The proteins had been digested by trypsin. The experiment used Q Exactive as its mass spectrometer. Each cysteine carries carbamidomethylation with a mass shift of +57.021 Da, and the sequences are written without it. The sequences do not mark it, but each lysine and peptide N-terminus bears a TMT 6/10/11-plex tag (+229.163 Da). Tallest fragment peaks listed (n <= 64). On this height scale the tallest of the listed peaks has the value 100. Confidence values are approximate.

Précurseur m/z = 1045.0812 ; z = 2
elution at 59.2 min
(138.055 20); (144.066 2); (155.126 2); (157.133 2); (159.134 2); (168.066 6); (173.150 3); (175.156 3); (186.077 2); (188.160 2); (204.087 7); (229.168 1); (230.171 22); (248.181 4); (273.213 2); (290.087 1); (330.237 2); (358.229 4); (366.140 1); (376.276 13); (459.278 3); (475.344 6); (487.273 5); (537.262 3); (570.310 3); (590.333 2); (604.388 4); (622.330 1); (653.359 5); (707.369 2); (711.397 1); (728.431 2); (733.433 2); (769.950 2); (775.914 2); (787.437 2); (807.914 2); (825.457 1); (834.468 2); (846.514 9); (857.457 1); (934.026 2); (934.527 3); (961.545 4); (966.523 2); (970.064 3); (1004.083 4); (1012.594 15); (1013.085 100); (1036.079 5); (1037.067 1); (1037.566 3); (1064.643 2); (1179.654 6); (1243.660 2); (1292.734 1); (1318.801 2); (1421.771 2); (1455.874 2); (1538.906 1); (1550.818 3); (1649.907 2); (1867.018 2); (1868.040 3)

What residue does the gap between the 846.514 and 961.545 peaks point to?
Taking the difference yields 115.031, in agreement with aspartate (D), residue mass 115.027.

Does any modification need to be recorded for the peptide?
Yes. Mods: oxidation on M3.

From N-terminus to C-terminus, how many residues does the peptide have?
Residue count: 11.

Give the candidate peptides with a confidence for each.
  QEM(ox)HKDLEEVK 99%

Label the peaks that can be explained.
{"230.171": "tag ion", "330.237": "a1+", "358.229": "b1+", "376.276": "y1+", "459.278": "a2+", "475.344": "y2+", "487.273": "b2+", "570.310": "b3-CH4SO+", "604.388": "y3+", "622.330": "b6++", "707.369": "b4-CH4SO+", "728.431": "y8++", "733.433": "y4+", "807.914": "b9++", "846.514": "y5+", "857.457": "b10++", "961.545": "y6+", "1013.085": "prec-CH4SO++", "1036.079": "prec-H2O++", "1179.654": "b6-CH4SO+", "1243.660": "b6+", "1292.734": "b7-CH4SO+", "1318.801": "y7+", "1455.874": "y8+", "1538.906": "y9-CH4SO+", "1550.818": "b9-CH4SO+"}

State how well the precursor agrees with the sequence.
Theory gives m/z 1045.0820; the error is then -0.7 ppm.

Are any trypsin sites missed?
1, C-terminal to K5.

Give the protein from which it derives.
Apolipoprotein A-I (APOA1, P15497), residues 107 to 117.

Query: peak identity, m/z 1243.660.
The peak at m/z 1243.660 is b6+: the first 6 residues (QEMHKD), charge 1+.